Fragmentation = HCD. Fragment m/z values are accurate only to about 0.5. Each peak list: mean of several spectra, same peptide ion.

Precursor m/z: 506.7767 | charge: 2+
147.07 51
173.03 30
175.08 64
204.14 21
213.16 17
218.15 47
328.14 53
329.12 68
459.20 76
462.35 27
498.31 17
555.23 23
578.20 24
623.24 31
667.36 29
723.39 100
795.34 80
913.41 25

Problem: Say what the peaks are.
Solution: 147.07: y1 +K; 218.15: y2 +A; 459.20: y4 +IQ; 723.39: y6 +TY; 667.36: b6; 795.34: b7 +Q; 328.14: y3-H2O; 329.12: y3-NH3; 462.35: y8-H2O^2

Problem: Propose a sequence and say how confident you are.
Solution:
  AFATYIQAK (prob. 99%)

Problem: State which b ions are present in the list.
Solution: b6 and b7.

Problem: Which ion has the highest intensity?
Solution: m/z 723.39 is identified as y6, representing the last 6 residues (TYIQAK), charge 1+.

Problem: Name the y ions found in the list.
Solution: y1, y2, y4 and y6.